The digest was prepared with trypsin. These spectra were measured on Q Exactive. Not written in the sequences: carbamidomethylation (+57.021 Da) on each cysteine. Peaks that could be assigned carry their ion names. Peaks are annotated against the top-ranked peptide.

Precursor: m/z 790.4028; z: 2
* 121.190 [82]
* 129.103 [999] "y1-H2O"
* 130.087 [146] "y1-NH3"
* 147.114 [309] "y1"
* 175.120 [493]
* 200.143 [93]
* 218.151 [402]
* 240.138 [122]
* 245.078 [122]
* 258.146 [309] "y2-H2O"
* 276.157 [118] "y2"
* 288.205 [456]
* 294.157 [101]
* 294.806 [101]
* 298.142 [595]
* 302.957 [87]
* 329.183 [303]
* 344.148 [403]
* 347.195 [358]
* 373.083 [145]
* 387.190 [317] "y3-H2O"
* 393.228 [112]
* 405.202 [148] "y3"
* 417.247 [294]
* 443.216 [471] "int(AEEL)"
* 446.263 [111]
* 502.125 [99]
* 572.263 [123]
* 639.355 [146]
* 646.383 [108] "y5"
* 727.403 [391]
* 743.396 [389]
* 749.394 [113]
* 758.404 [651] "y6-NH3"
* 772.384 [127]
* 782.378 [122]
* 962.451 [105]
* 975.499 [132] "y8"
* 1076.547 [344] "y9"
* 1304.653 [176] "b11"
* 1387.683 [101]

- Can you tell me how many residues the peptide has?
  13 residues.

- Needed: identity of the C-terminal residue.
  K (lysine).

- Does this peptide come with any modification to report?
  Yes, namely oxidation on M2.

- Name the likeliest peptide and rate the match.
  {"KM[Oxidation]DLTAEELKEEK": "99%"}

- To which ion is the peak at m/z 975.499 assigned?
  You are looking at y8 at m/z 975.499, which corresponds to the last 8 residues (AEELKEEK), charge 1+.

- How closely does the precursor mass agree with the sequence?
  Using the theoretical m/z of 790.3978, one obtains an error of +6.3 ppm.

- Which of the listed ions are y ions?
  y1, y2, y3, y5, y8 and y9.

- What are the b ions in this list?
  b11.